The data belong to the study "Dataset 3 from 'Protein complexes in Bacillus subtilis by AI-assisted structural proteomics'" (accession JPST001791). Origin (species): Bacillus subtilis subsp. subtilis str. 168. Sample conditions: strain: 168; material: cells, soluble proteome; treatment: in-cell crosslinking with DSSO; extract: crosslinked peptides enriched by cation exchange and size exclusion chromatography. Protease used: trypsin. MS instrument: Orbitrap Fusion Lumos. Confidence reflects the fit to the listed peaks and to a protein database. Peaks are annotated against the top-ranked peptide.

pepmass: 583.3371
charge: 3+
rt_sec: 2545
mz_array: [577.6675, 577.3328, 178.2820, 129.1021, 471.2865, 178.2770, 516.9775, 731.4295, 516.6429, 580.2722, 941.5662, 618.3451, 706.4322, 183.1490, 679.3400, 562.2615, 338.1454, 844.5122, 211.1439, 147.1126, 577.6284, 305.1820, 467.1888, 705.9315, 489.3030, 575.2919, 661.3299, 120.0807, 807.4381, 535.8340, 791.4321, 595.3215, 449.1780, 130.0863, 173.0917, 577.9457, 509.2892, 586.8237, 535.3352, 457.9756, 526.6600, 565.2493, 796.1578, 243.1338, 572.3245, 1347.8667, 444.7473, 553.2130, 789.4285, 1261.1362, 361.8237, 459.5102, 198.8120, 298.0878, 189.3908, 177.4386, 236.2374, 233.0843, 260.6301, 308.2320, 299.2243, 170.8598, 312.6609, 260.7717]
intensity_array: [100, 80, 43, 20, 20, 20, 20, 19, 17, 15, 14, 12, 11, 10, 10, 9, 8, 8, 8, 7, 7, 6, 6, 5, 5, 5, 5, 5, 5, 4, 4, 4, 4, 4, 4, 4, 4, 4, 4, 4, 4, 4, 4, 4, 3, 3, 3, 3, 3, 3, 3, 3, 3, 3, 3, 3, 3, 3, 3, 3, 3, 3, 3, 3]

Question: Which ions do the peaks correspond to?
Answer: 147.11 (y1), 305.18 (y3), 489.30 (y5), 618.35 (y6), 731.43 (y7), 844.51 (y8), 941.57 (y9), 471.29 (y9^2), 535.34 (y10^2), 705.93 (y13^2), 516.64 (y14^3), 338.15 (b3), 467.19 (b4), 580.27 (b5), 679.34 (b6), 807.44 (b7), 509.29 (b9^2), 129.10 (y1-H2O), 130.09 (y1-NH3), 449.18 (b4-H2O), 562.26 (b5-H2O), 661.33 (b6-H2O), 789.43 (b7-H2O), 173.09 (a2), 577.33 (precursor-H2O^3), 183.15 (internal PI-CO), 211.14 (internal PI), 243.13 (internal EL), 516.98 (y14^3 M+1), 535.83 (y10^2 M+1), 577.67 (precursor-H2O^3 M+1)

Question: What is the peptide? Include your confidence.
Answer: EAHELVKPILEAISAK (0.99)